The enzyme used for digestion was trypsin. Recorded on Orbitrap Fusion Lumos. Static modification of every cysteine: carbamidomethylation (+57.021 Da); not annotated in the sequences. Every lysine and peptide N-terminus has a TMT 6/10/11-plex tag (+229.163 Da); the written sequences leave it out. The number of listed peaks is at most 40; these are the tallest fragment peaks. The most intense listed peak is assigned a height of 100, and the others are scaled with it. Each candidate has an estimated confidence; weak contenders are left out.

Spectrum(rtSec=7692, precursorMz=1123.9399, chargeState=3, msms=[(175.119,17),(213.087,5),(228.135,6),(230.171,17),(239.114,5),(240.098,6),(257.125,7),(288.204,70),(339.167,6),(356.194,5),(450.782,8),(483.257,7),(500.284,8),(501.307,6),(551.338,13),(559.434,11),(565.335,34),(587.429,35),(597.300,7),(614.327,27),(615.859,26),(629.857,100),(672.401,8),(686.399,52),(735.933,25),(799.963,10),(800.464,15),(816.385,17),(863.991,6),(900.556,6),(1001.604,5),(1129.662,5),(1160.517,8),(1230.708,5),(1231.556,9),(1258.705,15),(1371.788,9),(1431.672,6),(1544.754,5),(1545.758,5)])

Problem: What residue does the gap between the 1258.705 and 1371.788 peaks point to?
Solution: The gap comes to 113.083. The residue that fits is leucine or isoleucine (L/I), residue mass 113.084.

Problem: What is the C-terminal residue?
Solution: Arginine, R.

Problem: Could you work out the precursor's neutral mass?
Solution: Neutral mass: 3368.798 Da; formula: (m/z − 1.00728) × 3.

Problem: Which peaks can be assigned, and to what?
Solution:
629.857  b(7)++
288.204  y(2)+
686.399  b(8)++
587.429  b(1)+
565.335  b(6)++
614.327  y(5)+
735.933  b(9)++
175.119  y(1)+
230.171  intact tag
816.385  y(7)+
800.464  b(10)++ 13C
1258.705  b(7)+
559.434  a(1)+
799.963  b(10)++
1371.788  b(8)+
1231.556  y(11)+
500.284  y(4)+
450.782  b(4)++
1160.517  y(10)+
257.125  internal QQ
483.257  y(4)-NH3+
597.300  y(5)-NH3+
863.991  b(11)++
900.556  b(4)+
501.307  b(5)++
1431.672  y(13)+
228.135  internal VQ
1545.758  y(14)+ 13C
213.087  internal PD
1544.754  y(14)+
1230.708  a(7)+
1001.604  b(5)+
356.194  internal VQQ
1129.662  b(6)+

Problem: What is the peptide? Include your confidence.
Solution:
1) KPSETQELVQQVLSLATQDSDNPDLR: very high

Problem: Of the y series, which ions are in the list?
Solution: y1, y2, y4, y5, y7, y10, y11, y13 and y14.

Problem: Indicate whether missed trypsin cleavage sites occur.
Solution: No.